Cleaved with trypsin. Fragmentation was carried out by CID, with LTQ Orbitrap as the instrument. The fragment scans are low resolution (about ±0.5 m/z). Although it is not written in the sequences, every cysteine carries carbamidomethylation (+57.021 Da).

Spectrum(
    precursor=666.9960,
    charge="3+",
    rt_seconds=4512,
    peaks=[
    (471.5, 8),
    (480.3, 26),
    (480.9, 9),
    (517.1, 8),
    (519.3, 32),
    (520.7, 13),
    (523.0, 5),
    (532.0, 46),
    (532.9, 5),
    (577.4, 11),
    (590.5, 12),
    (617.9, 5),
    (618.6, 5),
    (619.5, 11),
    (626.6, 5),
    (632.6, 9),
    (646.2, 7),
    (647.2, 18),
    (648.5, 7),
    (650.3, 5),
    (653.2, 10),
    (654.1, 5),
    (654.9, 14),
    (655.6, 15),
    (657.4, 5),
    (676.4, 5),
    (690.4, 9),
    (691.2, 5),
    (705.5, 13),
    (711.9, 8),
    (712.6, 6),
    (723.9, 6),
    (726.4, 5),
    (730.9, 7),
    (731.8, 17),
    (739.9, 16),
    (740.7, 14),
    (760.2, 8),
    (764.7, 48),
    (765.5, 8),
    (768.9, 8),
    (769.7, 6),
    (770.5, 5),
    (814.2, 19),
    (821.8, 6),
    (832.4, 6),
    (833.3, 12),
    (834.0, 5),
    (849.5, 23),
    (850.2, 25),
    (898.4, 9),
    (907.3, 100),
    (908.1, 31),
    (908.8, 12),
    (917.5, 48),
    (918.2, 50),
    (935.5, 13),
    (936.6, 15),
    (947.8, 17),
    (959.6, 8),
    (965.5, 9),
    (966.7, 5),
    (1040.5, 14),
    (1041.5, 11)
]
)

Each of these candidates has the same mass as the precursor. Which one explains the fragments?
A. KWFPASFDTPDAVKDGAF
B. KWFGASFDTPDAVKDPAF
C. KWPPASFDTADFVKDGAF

Final answer: B, KWFGASFDTPDAVKDPAF. Ion matches (b and y): 5 for A, 16 for B and 5 for C.

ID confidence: 0.99
Ion assignments: b(17)²⁺ at 917.5, b(4) at 519.3, y(9)²⁺ at 480.3, b(9) at 1040.5, b(9)²⁺ at 520.7, y(13)²⁺ at 705.5, b(5) at 590.5, b(15)²⁺ at 833.3, y(5) at 577.4, b(9) 13C at 1041.5, y(9) at 959.6, b(13)²⁺ at 711.9, y(15)²⁺ at 769.7, y(6) at 676.4